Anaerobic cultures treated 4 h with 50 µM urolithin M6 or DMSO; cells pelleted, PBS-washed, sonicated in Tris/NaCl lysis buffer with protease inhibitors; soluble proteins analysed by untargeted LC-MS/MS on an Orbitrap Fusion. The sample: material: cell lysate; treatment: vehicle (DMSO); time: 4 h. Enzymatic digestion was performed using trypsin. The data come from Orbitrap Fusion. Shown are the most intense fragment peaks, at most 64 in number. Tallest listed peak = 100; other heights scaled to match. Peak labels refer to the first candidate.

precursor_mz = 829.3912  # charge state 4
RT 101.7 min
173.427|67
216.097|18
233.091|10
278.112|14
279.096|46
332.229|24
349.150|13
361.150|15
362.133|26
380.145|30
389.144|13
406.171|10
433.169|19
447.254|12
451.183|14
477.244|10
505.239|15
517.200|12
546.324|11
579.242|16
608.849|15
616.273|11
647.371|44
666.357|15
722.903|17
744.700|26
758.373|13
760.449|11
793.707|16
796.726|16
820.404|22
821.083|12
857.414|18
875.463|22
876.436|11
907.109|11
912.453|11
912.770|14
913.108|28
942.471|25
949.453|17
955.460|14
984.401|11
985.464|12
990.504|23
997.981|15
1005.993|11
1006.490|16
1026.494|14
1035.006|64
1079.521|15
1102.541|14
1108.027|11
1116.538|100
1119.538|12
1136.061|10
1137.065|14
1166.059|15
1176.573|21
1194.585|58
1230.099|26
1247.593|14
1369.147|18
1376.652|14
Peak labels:
y3: 332.229
y4: 447.254
y5: 546.324
y6: 647.371
y7: 760.449
y9: 990.504
y10: 1119.538
y11: 1176.573
y12: 1247.593
y13: 1376.652
y16 2+: 857.414
y18 2+: 942.471
y19 2+: 1006.490
y20 2+: 1035.006
y21 2+: 1116.538
y21 3+: 744.700
y22 2+: 1166.059
y23 2+: 1194.585
y23 3+: 796.726
y24 2+: 1230.099
y24 3+: 820.404
y27 3+: 912.770
y28 3+: 955.460
b2: 279.096
b3: 380.145
b4: 451.183
b5: 579.242
b10: 984.401
y19-NH3 2+: 997.981
y20-NH3 2+: 1026.494
y21-NH3 2+: 1108.027
b3-H2O: 362.133
b4-H2O: 433.169
int(GGY): 278.112
int(YGQ): 349.150
int(QGGY): 406.171
y27 3+ isotope: 913.108
Peptide candidates:
#1 YDTAQGGYAGVYGQGLHTVEAGEDS[+27.9949]ITVDGKK: 85%
Elemental formula: C143H216N38O53; Monoisotopic mass: 3313.5375 Da; Explained intensity: 67%; Measured neutral mass: 3313.536 Da